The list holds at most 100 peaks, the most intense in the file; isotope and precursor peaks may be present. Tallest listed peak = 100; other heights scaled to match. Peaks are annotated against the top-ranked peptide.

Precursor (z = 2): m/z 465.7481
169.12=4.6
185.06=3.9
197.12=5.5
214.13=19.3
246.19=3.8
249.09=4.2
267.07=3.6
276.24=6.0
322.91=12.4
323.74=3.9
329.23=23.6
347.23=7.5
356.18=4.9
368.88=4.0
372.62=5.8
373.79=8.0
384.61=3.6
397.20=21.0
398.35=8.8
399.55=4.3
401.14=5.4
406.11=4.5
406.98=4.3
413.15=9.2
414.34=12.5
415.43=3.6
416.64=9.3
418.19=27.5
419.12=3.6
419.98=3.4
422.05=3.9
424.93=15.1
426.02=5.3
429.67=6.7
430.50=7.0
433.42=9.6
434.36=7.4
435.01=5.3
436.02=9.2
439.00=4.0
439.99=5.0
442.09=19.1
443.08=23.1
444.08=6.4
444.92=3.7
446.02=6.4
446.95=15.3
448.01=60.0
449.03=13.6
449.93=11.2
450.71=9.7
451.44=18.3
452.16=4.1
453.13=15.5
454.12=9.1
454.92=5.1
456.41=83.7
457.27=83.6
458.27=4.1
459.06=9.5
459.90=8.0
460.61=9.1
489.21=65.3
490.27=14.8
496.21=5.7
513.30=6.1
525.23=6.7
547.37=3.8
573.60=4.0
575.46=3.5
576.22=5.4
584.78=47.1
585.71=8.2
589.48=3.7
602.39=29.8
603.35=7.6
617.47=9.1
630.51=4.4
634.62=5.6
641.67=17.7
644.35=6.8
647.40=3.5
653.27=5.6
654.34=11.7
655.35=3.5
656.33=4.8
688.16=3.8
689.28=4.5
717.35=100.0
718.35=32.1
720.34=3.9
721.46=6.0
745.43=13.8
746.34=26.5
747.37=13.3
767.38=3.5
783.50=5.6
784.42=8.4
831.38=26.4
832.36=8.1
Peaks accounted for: 276.24 [y2], 347.23 [y3], 418.19 [y4], 489.21 [y5], 602.39 [y6], 717.35 [y7], 831.38 [y8], 214.13 [b2], 442.09 [b4], 513.30 [b5], 655.35 [b7], 784.42 [b8], 401.14 [y4-NH3], 197.12 [b2-NH3], 496.21 [b5-NH3], 767.38 [b8-NH3], 329.23 [b3 or y3-H2O], 456.41 [parent-H2O++], 419.12 [y4 13C], 490.27 [y5 13C], 603.35 [y6 13C], 718.35 [y7 13C], 832.36 [y8 13C]
Candidate: VNDLAAAEK
Conf.: high, 99%
Elemental formula: C39H67N11O15 | Precursor error: -0.2 ppm | Cleavages seen: 8 of 8 | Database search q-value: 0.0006 | Source protein: phosphoenolpyruvate carboxylase (KP509_20G053500, A0A8T2SG43) | Position in protein: 351-359 | Observed mass: 929.482 Da | Order not shown by the fragments: none

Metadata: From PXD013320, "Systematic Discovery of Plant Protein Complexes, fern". The sample was obtained from Ceratopteris richardii. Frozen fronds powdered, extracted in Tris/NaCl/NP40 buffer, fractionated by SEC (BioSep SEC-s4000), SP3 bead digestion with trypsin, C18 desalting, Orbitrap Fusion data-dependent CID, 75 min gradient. Sample details: run type: fraction series; material: frond extract; extract: native extract, size exclusion chromatography. Proteins were proteolysed with trypsin. MS used: Orbitrap Fusion. The fragment scans are low resolution (about ±0.5 m/z).